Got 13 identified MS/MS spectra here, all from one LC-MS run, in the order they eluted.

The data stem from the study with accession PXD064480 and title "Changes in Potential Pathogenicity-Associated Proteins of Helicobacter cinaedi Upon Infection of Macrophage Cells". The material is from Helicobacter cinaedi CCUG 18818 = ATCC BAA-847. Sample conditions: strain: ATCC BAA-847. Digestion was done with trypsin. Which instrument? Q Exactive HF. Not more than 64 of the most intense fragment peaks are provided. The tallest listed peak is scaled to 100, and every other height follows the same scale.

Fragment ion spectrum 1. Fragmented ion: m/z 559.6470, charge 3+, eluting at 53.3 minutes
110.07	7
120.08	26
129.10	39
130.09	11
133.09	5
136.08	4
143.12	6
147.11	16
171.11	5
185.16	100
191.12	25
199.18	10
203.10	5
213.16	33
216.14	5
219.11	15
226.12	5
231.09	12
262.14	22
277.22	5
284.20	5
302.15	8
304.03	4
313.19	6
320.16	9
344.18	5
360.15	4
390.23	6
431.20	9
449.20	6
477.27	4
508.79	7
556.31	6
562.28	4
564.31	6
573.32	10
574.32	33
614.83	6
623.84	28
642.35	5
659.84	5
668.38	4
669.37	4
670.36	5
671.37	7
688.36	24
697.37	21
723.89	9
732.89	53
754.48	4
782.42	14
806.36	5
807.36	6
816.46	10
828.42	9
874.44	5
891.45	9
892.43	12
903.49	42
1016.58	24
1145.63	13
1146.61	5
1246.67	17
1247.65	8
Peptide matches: {"IVAFTELSKNPSKDK": 0.99}
Precursor mass error: +2.8 ppm | Species: Helicobacter cinaedi | Measured neutral mass: 1675.919 Da
Peak identities:
110.07	7	?
120.08	26	Imm-F
129.10	39	y1-H2O
130.09	11	y1-NH3
133.09	5	?
136.08	4	?
143.12	6	internal VA-CO
147.11	16	y1
171.11	5	internal VA
185.16	100	a2
191.12	25	internal AF-CO
199.18	10	?
203.10	5	?
213.16	33	b2
216.14	5	internal SK
219.11	15	internal AF
226.12	5	?
231.09	12	?
262.14	22	y2
277.22	5	?
284.20	5	b3
302.15	8	internal AFT-H2O
304.03	4	?
313.19	6	internal PSK
320.16	9	internal AFT
344.18	5	internal TEL
360.15	4	?
390.23	6	y3
431.20	9	?
449.20	6	internal AFTE
477.27	4	y4
508.79	7	y9^2
556.31	6	y5-H2O
562.28	4	?
564.31	6	y10-H2O^2
573.32	10	y10^2
574.32	33	y5
614.83	6	y11-H2O^2
623.84	28	y11^2
642.35	5	?
659.84	5	?
668.38	4	?
669.37	4	?
670.36	5	y6-H2O
671.37	7	?
688.36	24	y6
697.37	21	y12^2
723.89	9	y13-H2O^2
732.89	53	y13^2
754.48	4	?
782.42	14	y14^2
806.36	5	?
807.36	6	?
816.46	10	y7
828.42	9	?
874.44	5	?
891.45	9	?
892.43	12	?
903.49	42	y8
1016.58	24	y9
1145.63	13	y10
1146.61	5	?
1246.67	17	y11
1247.65	8	?

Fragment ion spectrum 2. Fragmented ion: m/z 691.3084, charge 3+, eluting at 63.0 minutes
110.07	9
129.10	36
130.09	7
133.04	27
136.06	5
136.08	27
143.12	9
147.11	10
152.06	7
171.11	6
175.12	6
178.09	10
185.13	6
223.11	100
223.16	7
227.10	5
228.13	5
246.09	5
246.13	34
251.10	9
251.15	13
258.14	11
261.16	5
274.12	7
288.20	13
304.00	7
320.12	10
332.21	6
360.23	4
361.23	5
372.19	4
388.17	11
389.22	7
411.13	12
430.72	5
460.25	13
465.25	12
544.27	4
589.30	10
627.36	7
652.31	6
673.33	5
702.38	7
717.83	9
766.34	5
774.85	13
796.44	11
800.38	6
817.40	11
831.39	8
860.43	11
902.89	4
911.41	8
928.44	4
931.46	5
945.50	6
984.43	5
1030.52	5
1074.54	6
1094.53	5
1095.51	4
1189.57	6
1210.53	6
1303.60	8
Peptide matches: {"SYC[+57.0215]INMNDEKDLEANQK": 0.99}
Precursor mass error: +2.3 ppm | Species: Helicobacter cinaedi | Measured neutral mass: 2070.903 Da
Peak identities:
110.07	9	?
129.10	36	y1-H2O
130.09	7	y1-NH3
133.04	27	Imm-C(cam)
136.06	5	?
136.08	27	Imm-Y
143.12	9	?
147.11	10	y1
152.06	7	?
171.11	6	?
175.12	6	?
178.09	10	?
185.13	6	?
223.11	100	a2
223.16	7	?
227.10	5	?
228.13	5	internal IN
246.09	5	internal NM
246.13	34	internal C[+57.0215]I-CO
251.10	9	b2
251.15	13	?
258.14	11	y2-NH3
261.16	5	?
274.12	7	internal C[+57.0215]I
288.20	13	?
304.00	7	?
320.12	10	?
332.21	6	?
360.23	4	?
361.23	5	?
372.19	4	y3-NH3
388.17	11	internal C[+57.0215]IN
389.22	7	y3
411.13	12	b3
430.72	5	?
460.25	13	y4
465.25	12	?
544.27	4	?
589.30	10	y5
627.36	7	?
652.31	6	y11^2
673.33	5	?
702.38	7	y6
717.83	9	y12^2
766.34	5	y13-NH3^2
774.85	13	y13^2
796.44	11	?
800.38	6	y7-NH3
817.40	11	y7
831.39	8	y14^2
860.43	11	?
902.89	4	y15-NH3^2
911.41	8	y15^2
928.44	4	?
931.46	5	?
945.50	6	y8
984.43	5	y16-NH3^2
1030.52	5	?
1074.54	6	y9
1094.53	5	?
1095.51	4	?
1189.57	6	y10
1210.53	6	?
1303.60	8	y11

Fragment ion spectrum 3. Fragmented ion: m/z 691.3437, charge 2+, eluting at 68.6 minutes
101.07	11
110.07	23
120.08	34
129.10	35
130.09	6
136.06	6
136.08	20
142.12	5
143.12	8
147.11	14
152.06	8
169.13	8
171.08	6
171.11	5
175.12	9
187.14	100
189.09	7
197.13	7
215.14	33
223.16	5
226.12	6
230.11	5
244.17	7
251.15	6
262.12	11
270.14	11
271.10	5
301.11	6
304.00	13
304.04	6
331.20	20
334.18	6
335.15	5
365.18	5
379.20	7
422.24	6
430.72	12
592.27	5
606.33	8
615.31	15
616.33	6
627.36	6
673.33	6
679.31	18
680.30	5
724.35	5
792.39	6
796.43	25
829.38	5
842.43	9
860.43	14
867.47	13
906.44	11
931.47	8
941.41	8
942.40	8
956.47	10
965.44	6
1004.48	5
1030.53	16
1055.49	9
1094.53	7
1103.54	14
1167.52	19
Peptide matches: {"TIFNNLSNM[+15.9949]PSK": 0.99}
Precursor mass error: +1.5 ppm | Species: Helicobacter cinaedi | Measured neutral mass: 1380.673 Da
Peak identities:
101.07	11	?
110.07	23	?
120.08	34	Imm-F
129.10	35	y1-H2O
130.09	6	y1-NH3
136.06	6	?
136.08	20	?
142.12	5	?
143.12	8	?
147.11	14	y1
152.06	8	?
169.13	8	?
171.08	6	?
171.11	5	?
175.12	9	?
187.14	100	a2
189.09	7	?
197.13	7	b2-H2O
215.14	33	b2
223.16	5	?
226.12	6	?
230.11	5	?
244.17	7	?
251.15	6	?
262.12	11	?
270.14	11	?
271.10	5	?
301.11	6	?
304.00	13	?
304.04	6	?
331.20	20	y3
334.18	6	?
335.15	5	?
365.18	5	?
379.20	7	?
422.24	6	?
430.72	12	?
592.27	5	y5
606.33	8	?
615.31	15	y6-CH4SO
616.33	6	?
627.36	6	?
673.33	6	?
679.31	18	y6
680.30	5	?
724.35	5	?
792.39	6	y7
796.43	25	?
829.38	5	?
842.43	9	?
860.43	14	?
867.47	13	?
906.44	11	y8
931.47	8	?
941.41	8	?
942.40	8	?
956.47	10	y9-CH4SO
965.44	6	?
1004.48	5	?
1030.53	16	?
1055.49	9	?
1094.53	7	?
1103.54	14	y10-CH4SO
1167.52	19	?

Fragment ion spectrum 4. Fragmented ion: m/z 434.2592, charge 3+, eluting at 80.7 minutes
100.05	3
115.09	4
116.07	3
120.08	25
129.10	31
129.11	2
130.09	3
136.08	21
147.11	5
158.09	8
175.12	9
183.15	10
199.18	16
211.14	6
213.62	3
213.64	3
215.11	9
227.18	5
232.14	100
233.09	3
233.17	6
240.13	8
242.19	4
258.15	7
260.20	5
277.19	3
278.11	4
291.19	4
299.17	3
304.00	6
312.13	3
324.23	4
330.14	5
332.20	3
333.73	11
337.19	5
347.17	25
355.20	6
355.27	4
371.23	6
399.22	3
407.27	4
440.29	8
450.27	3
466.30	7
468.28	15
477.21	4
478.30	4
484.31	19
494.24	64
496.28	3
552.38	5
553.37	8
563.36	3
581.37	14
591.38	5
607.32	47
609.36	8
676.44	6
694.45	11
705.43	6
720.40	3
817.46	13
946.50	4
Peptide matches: {"LLKEPIIFDGR": 0.99}
Precursor mass error: +0.5 ppm | Measured neutral mass: 1299.756 Da
Peak identities:
100.05	3	?
115.09	4	?
116.07	3	?
120.08	25	Imm-F
129.10	31	?
129.11	2	Imm-R
130.09	3	?
136.08	21	?
147.11	5	?
158.09	8	y1-NH3
175.12	9	y1
183.15	10	internal PI-CO
199.18	16	a2
211.14	6	internal PI
213.62	3	?
213.64	3	?
215.11	9	y2-NH3
227.18	5	b2
232.14	100	y2
233.09	3	?
233.17	6	?
240.13	8	internal KE-H2O
242.19	4	internal LK
258.15	7	internal KE
260.20	5	?
277.19	3	?
278.11	4	?
291.19	4	b5^2
299.17	3	?
304.00	6	?
312.13	3	?
324.23	4	internal PII
330.14	5	y3-NH3
332.20	3	?
333.73	11	?
337.19	5	internal KEP-H2O
347.17	25	y3
355.20	6	internal KEP
355.27	4	b3
371.23	6	internal LKE
399.22	3	?
407.27	4	?
440.29	8	?
450.27	3	?
466.30	7	b4-H2O
468.28	15	internal LKEP
477.21	4	y4-NH3
478.30	4	?
484.31	19	b4
494.24	64	y4
496.28	3	?
552.38	5	?
553.37	8	a5
563.36	3	b5-H2O
581.37	14	b5
591.38	5	?
607.32	47	y5
609.36	8	?
676.44	6	b6-H2O
694.45	11	b6
705.43	6	?
720.40	3	y6
817.46	13	y7
946.50	4	y8

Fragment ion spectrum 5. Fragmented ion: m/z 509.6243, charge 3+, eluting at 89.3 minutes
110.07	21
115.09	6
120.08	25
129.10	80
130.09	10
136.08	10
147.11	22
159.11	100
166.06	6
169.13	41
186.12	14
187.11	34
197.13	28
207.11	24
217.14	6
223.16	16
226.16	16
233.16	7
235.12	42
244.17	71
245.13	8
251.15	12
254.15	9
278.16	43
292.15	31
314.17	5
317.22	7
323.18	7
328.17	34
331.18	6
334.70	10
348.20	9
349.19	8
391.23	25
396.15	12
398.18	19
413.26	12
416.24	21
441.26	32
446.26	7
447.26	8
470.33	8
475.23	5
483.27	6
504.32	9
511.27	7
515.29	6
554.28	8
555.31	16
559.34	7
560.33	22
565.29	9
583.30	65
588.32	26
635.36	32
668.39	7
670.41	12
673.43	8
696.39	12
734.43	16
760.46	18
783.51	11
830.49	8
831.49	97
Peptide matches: {"GKYPHIPVMLFPK": 0.99}
Precursor mass error: +2.1 ppm | Species: Helicobacter cinaedi | Measured neutral mass: 1525.851 Da
Peak identities:
110.07	21	Imm-H
115.09	6	?
120.08	25	Imm-F
129.10	80	y1-H2O
130.09	10	y1-NH3
136.08	10	Imm-Y
147.11	22	y1
159.11	100	?
166.06	6	?
169.13	41	?
186.12	14	b2
187.11	34	?
197.13	28	?
207.11	24	?
217.14	6	?
223.16	16	?
226.16	16	y2-H2O
233.16	7	?
235.12	42	?
244.17	71	y2
245.13	8	?
251.15	12	?
254.15	9	?
278.16	43	?
292.15	31	b5^2
314.17	5	?
317.22	7	?
323.18	7	?
328.17	34	internal PVM
331.18	6	b3-H2O
334.70	10	?
348.20	9	internal PHI
349.19	8	b3
391.23	25	y3
396.15	12	?
398.18	19	internal YPH
413.26	12	?
416.24	21	y7^2
441.26	32	?
446.26	7	?
447.26	8	?
470.33	8	?
475.23	5	?
483.27	6	?
504.32	9	y4
511.27	7	internal YPHI
515.29	6	?
554.28	8	?
555.31	16	a5
559.34	7	?
560.33	22	?
565.29	9	b5-H2O
583.30	65	b5
588.32	26	internal PVMLF
635.36	32	y5
668.39	7	a6
670.41	12	?
673.43	8	?
696.39	12	b6
734.43	16	y6
760.46	18	?
783.51	11	?
830.49	8	?
831.49	97	?

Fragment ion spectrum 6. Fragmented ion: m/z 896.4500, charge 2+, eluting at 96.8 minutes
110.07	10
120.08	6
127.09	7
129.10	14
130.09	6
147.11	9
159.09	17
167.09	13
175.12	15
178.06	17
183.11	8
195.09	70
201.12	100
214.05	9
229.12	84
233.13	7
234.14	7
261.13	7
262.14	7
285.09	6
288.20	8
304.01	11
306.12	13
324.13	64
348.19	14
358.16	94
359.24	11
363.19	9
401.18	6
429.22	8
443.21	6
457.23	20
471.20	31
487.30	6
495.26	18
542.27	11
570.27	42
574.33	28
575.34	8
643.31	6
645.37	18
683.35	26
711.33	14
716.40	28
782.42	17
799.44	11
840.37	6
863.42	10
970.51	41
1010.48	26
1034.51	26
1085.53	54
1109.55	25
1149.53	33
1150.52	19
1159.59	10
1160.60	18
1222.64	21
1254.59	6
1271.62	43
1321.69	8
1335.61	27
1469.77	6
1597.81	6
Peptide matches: {"GHEFVIVIGESEFNSK": 0.99}
Precursor mass error: +0.9 ppm | Species: Helicobacter cinaedi | Measured neutral mass: 1790.885 Da
Peak identities:
110.07	10	Imm-H
120.08	6	Imm-F
127.09	7	?
129.10	14	y1-H2O
130.09	6	y1-NH3
147.11	9	y1
159.09	17	?
167.09	13	a2
175.12	15	?
178.06	17	?
183.11	8	?
195.09	70	b2
201.12	100	?
214.05	9	?
229.12	84	?
233.13	7	?
234.14	7	y2
261.13	7	?
262.14	7	?
285.09	6	?
288.20	8	?
304.01	11	?
306.12	13	b3-H2O
324.13	64	b3
348.19	14	y3
358.16	94	?
359.24	11	?
363.19	9	?
401.18	6	?
429.22	8	?
443.21	6	a4
457.23	20	?
471.20	31	b4
487.30	6	?
495.26	18	y4
542.27	11	a5
570.27	42	b5
574.33	28	?
575.34	8	?
643.31	6	?
645.37	18	?
683.35	26	b6
711.33	14	y6
716.40	28	?
782.42	17	b7
799.44	11	?
840.37	6	y7
863.42	10	?
970.51	41	?
1010.48	26	y9
1034.51	26	?
1085.53	54	?
1109.55	25	y10
1149.53	33	?
1150.52	19	?
1159.59	10	?
1160.60	18	?
1222.64	21	y11
1254.59	6	?
1271.62	43	?
1321.69	8	y12
1335.61	27	?
1469.77	6	?
1597.81	6	y14
Likely also present: DIEVWDGNM[+15.9949]AASQALR (2+), giving y1 175.12, b2 229.12, y2 288.20, b3 358.16, y3 359.24, b4 457.23, y4 487.30, y5 574.33, b5 643.31, y6 645.37, y7 716.40, y10 1034.51, y11 1149.53, y12 1335.61

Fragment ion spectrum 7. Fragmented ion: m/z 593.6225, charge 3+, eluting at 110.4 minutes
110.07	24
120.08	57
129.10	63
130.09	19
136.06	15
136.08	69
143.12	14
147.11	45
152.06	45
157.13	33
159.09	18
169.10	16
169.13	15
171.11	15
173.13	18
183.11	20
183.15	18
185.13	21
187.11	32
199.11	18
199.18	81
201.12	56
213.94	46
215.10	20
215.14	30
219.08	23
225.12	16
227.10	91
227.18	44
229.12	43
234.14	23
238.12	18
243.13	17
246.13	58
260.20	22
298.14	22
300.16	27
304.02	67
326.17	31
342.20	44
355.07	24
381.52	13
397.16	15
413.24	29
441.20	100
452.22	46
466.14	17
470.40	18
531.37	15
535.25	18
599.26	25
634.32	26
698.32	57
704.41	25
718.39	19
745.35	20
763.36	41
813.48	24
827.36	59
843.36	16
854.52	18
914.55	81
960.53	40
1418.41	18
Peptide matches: {"LDLAPEVDVEVM[+15.9949]SMSK": 0.98}
Precursor mass error: -1.2 ppm | Species: Helicobacter cinaedi | Measured neutral mass: 1777.846 Da
Peak identities:
110.07	24	?
120.08	57	?
129.10	63	y1-H2O
130.09	19	y1-NH3
136.06	15	?
136.08	69	?
143.12	14	?
147.11	45	y1
152.06	45	?
157.13	33	?
159.09	18	?
169.10	16	?
169.13	15	?
171.11	15	?
173.13	18	?
183.11	20	?
183.15	18	?
185.13	21	?
187.11	32	?
199.11	18	?
199.18	81	?
201.12	56	a2
213.94	46	?
215.10	20	?
215.14	30	?
219.08	23	?
225.12	16	?
227.10	91	?
227.18	44	?
229.12	43	b2
234.14	23	y2
238.12	18	?
243.13	17	?
246.13	58	?
260.20	22	?
298.14	22	internal APE
300.16	27	internal DLA
304.02	67	?
326.17	31	internal PEV
342.20	44	b3
355.07	24	?
381.52	13	?
397.16	15	?
413.24	29	b4
441.20	100	internal PEVD
452.22	46	y4
466.14	17	?
470.40	18	?
531.37	15	?
535.25	18	y5-CH4SO
599.26	25	y5
634.32	26	y6-CH4SO
698.32	57	y6
704.41	25	?
718.39	19	?
745.35	20	?
763.36	41	y7-CH4SO
813.48	24	?
827.36	59	y7
843.36	16	?
854.52	18	?
914.55	81	?
960.53	40	?
1418.41	18	?

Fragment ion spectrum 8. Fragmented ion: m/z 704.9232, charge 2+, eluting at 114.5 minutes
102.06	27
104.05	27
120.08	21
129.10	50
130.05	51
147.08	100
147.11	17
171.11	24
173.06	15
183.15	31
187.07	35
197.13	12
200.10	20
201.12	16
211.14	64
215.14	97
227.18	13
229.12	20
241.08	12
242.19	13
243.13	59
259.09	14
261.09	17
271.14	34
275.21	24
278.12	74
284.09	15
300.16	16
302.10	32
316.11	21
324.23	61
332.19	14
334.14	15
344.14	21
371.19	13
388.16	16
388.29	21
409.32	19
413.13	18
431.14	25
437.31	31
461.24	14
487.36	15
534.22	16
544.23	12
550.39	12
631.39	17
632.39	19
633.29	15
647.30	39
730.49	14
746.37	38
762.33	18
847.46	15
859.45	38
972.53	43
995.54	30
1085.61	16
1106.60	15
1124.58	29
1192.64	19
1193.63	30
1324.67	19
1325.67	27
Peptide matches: {"LPLIIIVGEEGAGK": 0.99}
Precursor mass error: -1.3 ppm | Measured neutral mass: 1407.832 Da
Peak identities:
102.06	27	Imm-E
104.05	27	?
120.08	21	?
129.10	50	y1-H2O
130.05	51	?
147.08	100	?
147.11	17	y1
171.11	24	?
173.06	15	?
183.15	31	a2
187.07	35	?
197.13	12	?
200.10	20	?
201.12	16	?
211.14	64	b2
215.14	97	?
227.18	13	?
229.12	20	?
241.08	12	?
242.19	13	?
243.13	59	?
259.09	14	?
261.09	17	?
271.14	34	?
275.21	24	?
278.12	74	?
284.09	15	?
300.16	16	?
302.10	32	?
316.11	21	internal GEE
324.23	61	b3
332.19	14	y4
334.14	15	?
344.14	21	?
371.19	13	?
388.16	16	?
388.29	21	?
409.32	19	a4
413.13	18	?
431.14	25	?
437.31	31	b4
461.24	14	y5
487.36	15	?
534.22	16	?
544.23	12	?
550.39	12	b5
631.39	17	?
632.39	19	?
633.29	15	?
647.30	39	y7
730.49	14	?
746.37	38	y8
762.33	18	?
847.46	15	?
859.45	38	y9
972.53	43	y10
995.54	30	?
1085.61	16	y11
1106.60	15	?
1124.58	29	?
1192.64	19	?
1193.63	30	?
1324.67	19	?
1325.67	27	?

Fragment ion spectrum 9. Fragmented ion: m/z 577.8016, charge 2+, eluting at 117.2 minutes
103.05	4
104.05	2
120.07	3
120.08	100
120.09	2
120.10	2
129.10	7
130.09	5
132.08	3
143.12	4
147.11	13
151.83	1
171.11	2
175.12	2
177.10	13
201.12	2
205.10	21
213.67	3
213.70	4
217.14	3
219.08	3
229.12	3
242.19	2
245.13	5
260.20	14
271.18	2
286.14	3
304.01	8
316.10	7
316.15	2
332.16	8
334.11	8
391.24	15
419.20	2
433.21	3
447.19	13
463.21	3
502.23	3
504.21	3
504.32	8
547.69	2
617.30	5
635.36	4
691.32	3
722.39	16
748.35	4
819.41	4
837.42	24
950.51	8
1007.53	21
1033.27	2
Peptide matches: {"FGLDSMLMLK": 0.99}
Precursor mass error: +1.0 ppm | Species: Helicobacter cinaedi | Measured neutral mass: 1153.589 Da
Peak identities:
103.05	4	?
104.05	2	Imm-M
120.07	3	?
120.08	100	Imm-F
120.09	2	?
120.10	2	?
129.10	7	y1-H2O
130.09	5	y1-NH3
132.08	3	?
143.12	4	internal GL-CO
147.11	13	y1
151.83	1	?
171.11	2	internal GL
175.12	2	?
177.10	13	a2
201.12	2	internal LD-CO
205.10	21	b2
213.67	3	?
213.70	4	?
217.14	3	internal ML-CO
219.08	3	internal SM
229.12	3	internal LD
242.19	2	y2-H2O
245.13	5	internal ML
260.20	14	y2
271.18	2	?
286.14	3	internal GLD
304.01	8	?
316.10	7	internal DSM-H2O
316.15	2	internal LDS
332.16	8	internal SML
334.11	8	internal DSM
391.24	15	y3
419.20	2	?
433.21	3	b4
447.19	13	internal LDSM
463.21	3	internal SMLM
502.23	3	b5-H2O
504.21	3	?
504.32	8	y4
547.69	2	?
617.30	5	?
635.36	4	y5
691.32	3	?
722.39	16	y6
748.35	4	?
819.41	4	y7-H2O
837.42	24	y7
950.51	8	y8
1007.53	21	y9
1033.27	2	?

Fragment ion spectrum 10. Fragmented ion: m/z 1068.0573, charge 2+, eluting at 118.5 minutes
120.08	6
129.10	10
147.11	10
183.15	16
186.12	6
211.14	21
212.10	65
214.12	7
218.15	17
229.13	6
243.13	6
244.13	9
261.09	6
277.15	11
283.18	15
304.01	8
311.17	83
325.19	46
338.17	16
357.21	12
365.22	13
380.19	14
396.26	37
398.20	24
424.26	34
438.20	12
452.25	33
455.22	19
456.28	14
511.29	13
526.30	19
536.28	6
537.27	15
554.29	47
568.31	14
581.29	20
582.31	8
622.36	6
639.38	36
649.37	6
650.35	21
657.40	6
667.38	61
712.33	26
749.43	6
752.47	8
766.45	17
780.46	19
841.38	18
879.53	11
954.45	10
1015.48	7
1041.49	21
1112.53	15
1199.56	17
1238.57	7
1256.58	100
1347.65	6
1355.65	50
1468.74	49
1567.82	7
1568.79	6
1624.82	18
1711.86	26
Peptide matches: {"IPNVSGVLVGSASLEMESFAK": 0.99}
Precursor mass error: +1.0 ppm | Species: Helicobacter cinaedi | Measured neutral mass: 2134.100 Da
Peak identities:
120.08	6	Imm-F
129.10	10	y1-H2O
147.11	10	y1
183.15	16	a2
186.12	6	internal NV-CO
211.14	21	b2
212.10	65	internal PN
214.12	7	internal NV
218.15	17	y2
229.13	6	?
243.13	6	internal LE
244.13	9	internal VSG
261.09	6	internal EM
277.15	11	?
283.18	15	?
304.01	8	?
311.17	83	internal PNV
325.19	46	b3
338.17	16	?
357.21	12	internal SGVL
365.22	13	y3
380.19	14	?
396.26	37	a4
398.20	24	internal PNVS
424.26	34	b4
438.20	12	?
452.25	33	y4
455.22	19	internal PNVSG
456.28	14	?
511.29	13	b5
526.30	19	?
536.28	6	?
537.27	15	?
554.29	47	internal PNVSGV
568.31	14	b6
581.29	20	y5
582.31	8	?
622.36	6	?
639.38	36	a7
649.37	6	b7-H2O
650.35	21	b7-NH3
657.40	6	?
667.38	61	b7
712.33	26	y6
749.43	6	?
752.47	8	?
766.45	17	?
780.46	19	b8
841.38	18	y7
879.53	11	b9
954.45	10	y8
1015.48	7	?
1041.49	21	y9
1112.53	15	y10
1199.56	17	y11
1238.57	7	y12-H2O
1256.58	100	y12
1347.65	6	?
1355.65	50	y13
1468.74	49	y14
1567.82	7	?
1568.79	6	?
1624.82	18	y16
1711.86	26	y17

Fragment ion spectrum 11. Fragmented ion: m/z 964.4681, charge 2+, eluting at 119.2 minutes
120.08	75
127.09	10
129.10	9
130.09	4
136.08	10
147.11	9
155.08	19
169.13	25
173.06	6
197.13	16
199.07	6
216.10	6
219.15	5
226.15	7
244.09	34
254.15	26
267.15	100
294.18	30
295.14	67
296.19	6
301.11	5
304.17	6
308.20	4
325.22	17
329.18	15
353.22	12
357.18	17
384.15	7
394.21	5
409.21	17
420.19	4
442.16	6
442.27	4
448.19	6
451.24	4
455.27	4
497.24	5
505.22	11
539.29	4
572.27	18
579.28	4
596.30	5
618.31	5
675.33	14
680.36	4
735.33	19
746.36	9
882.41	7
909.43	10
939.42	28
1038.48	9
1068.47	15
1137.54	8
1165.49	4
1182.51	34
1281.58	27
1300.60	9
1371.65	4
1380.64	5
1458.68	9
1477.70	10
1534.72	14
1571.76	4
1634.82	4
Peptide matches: {"FFVGPVVNEGFYYDFK": 0.99}
Precursor mass error: +1.2 ppm | Species: Helicobacter cinaedi | Measured neutral mass: 1926.922 Da
Peak identities:
120.08	75	Imm-F
127.09	10	internal GP-CO
129.10	9	y1-H2O
130.09	4	y1-NH3
136.08	10	Imm-Y
147.11	9	y1
155.08	19	internal GP
169.13	25	internal PV-CO
173.06	6	?
197.13	16	internal PV
199.07	6	?
216.10	6	internal NE-CO
219.15	5	?
226.15	7	?
244.09	34	internal NE
254.15	26	internal VGP
267.15	100	a2
294.18	30	y2
295.14	67	b2
296.19	6	?
301.11	5	internal NEG
304.17	6	internal FVG
308.20	4	?
325.22	17	?
329.18	15	?
353.22	12	internal VGPV
357.18	17	?
384.15	7	?
394.21	5	b3
409.21	17	y3
420.19	4	?
442.16	6	internal YYD
442.27	4	?
448.19	6	?
451.24	4	?
455.27	4	?
497.24	5	?
505.22	11	?
539.29	4	?
572.27	18	y4
579.28	4	?
596.30	5	internal PVVNEG
618.31	5	?
675.33	14	?
680.36	4	?
735.33	19	y5
746.36	9	?
882.41	7	y6
909.43	10	?
939.42	28	y7
1038.48	9	?
1068.47	15	y8
1137.54	8	?
1165.49	4	y9-NH3
1182.51	34	y9
1281.58	27	y10
1300.60	9	?
1371.65	4	?
1380.64	5	y11
1458.68	9	?
1477.70	10	y12
1534.72	14	y13
1571.76	4	?
1634.82	4	?

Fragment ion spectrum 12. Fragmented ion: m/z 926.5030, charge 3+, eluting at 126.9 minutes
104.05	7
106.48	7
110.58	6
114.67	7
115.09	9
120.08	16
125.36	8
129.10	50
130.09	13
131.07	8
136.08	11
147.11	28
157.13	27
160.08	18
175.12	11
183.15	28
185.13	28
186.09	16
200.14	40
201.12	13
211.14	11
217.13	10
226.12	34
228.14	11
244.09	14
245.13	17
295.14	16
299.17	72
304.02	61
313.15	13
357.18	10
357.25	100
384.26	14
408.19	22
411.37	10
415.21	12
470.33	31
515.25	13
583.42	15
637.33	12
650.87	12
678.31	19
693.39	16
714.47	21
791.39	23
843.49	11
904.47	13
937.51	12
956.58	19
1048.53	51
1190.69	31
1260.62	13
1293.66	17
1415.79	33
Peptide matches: {"LANIENAKPFYTPQSFLEMLLPIK": 0.90}
Precursor mass error: -0.1 ppm | Species: Helicobacter cinaedi | Measured neutral mass: 2776.487 Da
Peak identities:
104.05	7	Imm-M
106.48	7	?
110.58	6	?
114.67	7	?
115.09	9	?
120.08	16	Imm-F
125.36	8	?
129.10	50	y1-H2O
130.09	13	y1-NH3
131.07	8	?
136.08	11	Imm-Y
147.11	28	y1
157.13	27	a2
160.08	18	?
175.12	11	?
183.15	28	internal LP-CO
185.13	28	b2
186.09	16	internal AN
200.14	40	internal AK
201.12	13	?
211.14	11	internal LP
217.13	10	internal PF-CO
226.12	34	internal PQ
228.14	11	?
244.09	14	internal EN
245.13	17	internal PF
295.14	16	internal PQS-H2O
299.17	72	b3
304.02	61	?
313.15	13	internal PQS
357.18	10	internal NIE
357.25	100	y3
384.26	14	?
408.19	22	internal PFY
411.37	10	?
415.21	12	?
470.33	31	y4
515.25	13	?
583.42	15	y5
637.33	12	b6-H2O
650.87	12	y11-H2O^2
678.31	19	?
693.39	16	?
714.47	21	?
791.39	23	?
843.49	11	y7
904.47	13	?
937.51	12	?
956.58	19	y8
1048.53	51	?
1190.69	31	y10
1260.62	13	?
1293.66	17	?
1415.79	33	y12

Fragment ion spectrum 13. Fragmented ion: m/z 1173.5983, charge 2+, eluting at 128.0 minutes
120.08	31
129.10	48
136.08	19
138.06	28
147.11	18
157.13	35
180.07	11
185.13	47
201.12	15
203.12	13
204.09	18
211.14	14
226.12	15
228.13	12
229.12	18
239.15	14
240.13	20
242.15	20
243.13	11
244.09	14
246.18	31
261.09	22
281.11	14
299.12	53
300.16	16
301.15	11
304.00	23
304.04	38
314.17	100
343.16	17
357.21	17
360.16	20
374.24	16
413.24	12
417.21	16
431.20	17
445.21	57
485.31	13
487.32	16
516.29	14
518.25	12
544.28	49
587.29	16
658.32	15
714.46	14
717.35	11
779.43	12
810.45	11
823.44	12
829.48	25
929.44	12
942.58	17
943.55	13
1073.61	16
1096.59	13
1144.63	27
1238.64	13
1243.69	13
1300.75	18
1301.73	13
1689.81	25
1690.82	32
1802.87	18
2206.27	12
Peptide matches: {"AIEMVLGGC[+57.0215]DGVAMLDNLLQKV": 0.99}
Precursor mass error: +1.2 ppm | Species: Helicobacter cinaedi | Measured neutral mass: 2345.182 Da
Peak identities:
120.08	31	?
129.10	48	?
136.08	19	?
138.06	28	?
147.11	18	?
157.13	35	a2
180.07	11	?
185.13	47	b2
201.12	15	?
203.12	13	?
204.09	18	?
211.14	14	?
226.12	15	?
228.13	12	internal LGG
229.12	18	?
239.15	14	?
240.13	20	?
242.15	20	?
243.13	11	?
244.09	14	?
246.18	31	y2
261.09	22	?
281.11	14	?
299.12	53	?
300.16	16	?
301.15	11	?
304.00	23	?
304.04	38	?
314.17	100	b3
343.16	17	internal LDN
357.21	17	y3-NH3
360.16	20	internal EMV
374.24	16	y3
413.24	12	?
417.21	16	?
431.20	17	internal AMLD
445.21	57	b4
485.31	13	?
487.32	16	y4
516.29	14	a5
518.25	12	?
544.28	49	b5
587.29	16	?
658.32	15	?
714.46	14	y6
717.35	11	?
779.43	12	?
810.45	11	?
823.44	12	?
829.48	25	y7
929.44	12	?
942.58	17	y8
943.55	13	?
1073.61	16	y9
1096.59	13	?
1144.63	27	y10
1238.64	13	?
1243.69	13	y11
1300.75	18	y12
1301.73	13	?
1689.81	25	y16
1690.82	32	y16 13C
1802.87	18	?
2206.27	12	?